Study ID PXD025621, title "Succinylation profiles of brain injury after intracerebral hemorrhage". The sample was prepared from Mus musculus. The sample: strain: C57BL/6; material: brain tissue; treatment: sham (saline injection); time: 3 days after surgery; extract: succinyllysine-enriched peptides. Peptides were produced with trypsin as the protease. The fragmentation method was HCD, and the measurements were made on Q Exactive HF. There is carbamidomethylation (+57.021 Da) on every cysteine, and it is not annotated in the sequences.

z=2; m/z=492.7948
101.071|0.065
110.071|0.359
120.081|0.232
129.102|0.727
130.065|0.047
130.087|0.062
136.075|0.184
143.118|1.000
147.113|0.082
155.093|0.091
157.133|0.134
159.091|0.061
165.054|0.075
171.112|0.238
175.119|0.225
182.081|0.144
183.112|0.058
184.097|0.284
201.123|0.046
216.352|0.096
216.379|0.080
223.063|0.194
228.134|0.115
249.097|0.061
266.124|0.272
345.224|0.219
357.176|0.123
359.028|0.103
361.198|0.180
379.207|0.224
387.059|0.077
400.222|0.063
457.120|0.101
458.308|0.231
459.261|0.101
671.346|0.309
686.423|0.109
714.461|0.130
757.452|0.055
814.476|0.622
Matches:
1) AVGAK(succ)LGLR [99%]
Calculated mass: 983.5764 Da | Precursor error: -1.4 ppm | Share of listed intensity explained: 39% | Backbone bonds with an ion: 6 of 8 | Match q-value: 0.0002 | Protein: NADH dehydrogenase [ubiquinone] 1 alpha subcomplex subunit 2 (Ndufa2, Q9CQ75) | Protein positions: 9-17 | Species: Mus musculus
Identified fragments:
143.118: a2
171.112: b2
175.119: y1
228.134: b3
345.224: y3
357.176: int GAK(succ)
458.308: y4
686.423: y5
757.452: y6
814.476: y7